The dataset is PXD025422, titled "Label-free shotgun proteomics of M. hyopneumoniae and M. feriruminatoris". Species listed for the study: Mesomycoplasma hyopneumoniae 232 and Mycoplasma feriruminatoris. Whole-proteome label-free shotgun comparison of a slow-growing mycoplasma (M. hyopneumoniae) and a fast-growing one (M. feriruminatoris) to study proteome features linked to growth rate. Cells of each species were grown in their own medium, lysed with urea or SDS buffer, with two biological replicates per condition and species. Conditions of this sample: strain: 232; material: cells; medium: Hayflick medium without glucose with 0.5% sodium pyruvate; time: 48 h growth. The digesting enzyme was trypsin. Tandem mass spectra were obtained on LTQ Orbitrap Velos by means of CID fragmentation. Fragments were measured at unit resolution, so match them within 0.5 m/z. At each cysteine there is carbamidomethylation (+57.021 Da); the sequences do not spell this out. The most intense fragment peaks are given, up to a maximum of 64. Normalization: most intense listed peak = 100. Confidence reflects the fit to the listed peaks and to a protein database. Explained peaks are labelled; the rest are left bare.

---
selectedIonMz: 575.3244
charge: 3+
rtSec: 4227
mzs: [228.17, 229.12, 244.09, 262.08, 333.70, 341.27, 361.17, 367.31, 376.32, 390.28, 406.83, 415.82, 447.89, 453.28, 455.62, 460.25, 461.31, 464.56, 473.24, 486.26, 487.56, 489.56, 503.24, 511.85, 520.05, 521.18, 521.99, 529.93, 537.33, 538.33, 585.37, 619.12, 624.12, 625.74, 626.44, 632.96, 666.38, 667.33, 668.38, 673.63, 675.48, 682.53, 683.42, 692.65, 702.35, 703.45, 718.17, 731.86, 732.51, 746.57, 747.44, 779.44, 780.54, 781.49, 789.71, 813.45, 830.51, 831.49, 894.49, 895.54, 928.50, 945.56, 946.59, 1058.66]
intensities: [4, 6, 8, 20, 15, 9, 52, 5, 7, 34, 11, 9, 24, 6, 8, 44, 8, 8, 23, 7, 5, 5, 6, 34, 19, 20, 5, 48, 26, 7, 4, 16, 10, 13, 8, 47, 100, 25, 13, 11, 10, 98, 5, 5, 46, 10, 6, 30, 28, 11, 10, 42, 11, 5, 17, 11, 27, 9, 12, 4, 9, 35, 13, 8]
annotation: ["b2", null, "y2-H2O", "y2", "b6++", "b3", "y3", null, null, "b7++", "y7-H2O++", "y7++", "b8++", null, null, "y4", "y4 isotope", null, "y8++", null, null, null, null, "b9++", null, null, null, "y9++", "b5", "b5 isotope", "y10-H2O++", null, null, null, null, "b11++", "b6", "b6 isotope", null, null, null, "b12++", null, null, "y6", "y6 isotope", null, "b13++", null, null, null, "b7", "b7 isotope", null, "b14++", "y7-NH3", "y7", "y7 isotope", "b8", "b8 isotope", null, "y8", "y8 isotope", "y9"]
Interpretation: ARIPVEIDQELVVDK
Chance of being right: 0.99
Modifications: none
Calculated monoisotopic mass: 1722.9516 Da
Precursor error: -0.1 ppm
Explained intensity: 78%
Backbone bonds with an ion: 11 of 14
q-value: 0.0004
Protein match: Protein NrdI (nrdI, Q601P4)
Residues: 50-64
Species: Mesomycoplasma hyopneumoniae